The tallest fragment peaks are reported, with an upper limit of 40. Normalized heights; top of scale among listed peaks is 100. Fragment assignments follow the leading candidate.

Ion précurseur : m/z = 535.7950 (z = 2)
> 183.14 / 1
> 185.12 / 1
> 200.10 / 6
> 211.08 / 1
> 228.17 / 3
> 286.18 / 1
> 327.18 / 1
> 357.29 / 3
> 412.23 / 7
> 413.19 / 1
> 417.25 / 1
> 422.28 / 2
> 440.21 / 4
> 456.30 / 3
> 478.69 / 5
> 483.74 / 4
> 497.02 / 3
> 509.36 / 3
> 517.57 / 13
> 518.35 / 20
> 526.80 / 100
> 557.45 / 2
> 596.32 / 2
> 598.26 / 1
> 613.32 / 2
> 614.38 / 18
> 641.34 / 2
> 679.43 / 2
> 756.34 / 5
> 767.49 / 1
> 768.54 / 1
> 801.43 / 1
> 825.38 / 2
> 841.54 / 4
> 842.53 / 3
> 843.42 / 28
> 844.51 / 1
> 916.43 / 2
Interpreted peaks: [(286.18, "y2"), (327.18, "b4-NH3"), (357.29, "y3"), (440.21, "b5-NH3"), (456.30, "y4"), (526.80, "precursor-H2O^2+"), (557.45, "y5"), (614.38, "y6"), (841.54, "y9"), (842.53, "y9 isotope")]
What it could be: {"QTGGIGTVATR[+10.0083]": "99%"}
PTMs: a heavy SILAC label on R11; Chemical formula: C37[13C]6H77N11[15N]4O16; Monoisotopic mass: 1069.5755 Da; Precursor error: -0.1 ppm; Matched intensity: 53%; Bond coverage: 6 of 10; Source protein: DNA topoisomerase 3 (topB, Q99S17); Residues the ladder does not order: Q1-T2, G3-I5, T10-R11

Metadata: The material is from Staphylococcus aureus subsp. aureus str. Newman. Conditions of this sample: strain: Newman; material: cells; medium: chemically defined medium without methionine; treatment: methionine addition after methionine deprivation; dose: 10 mM methionine. Digestion: trypsin. Fragment m/z values are accurate only to about 0.5.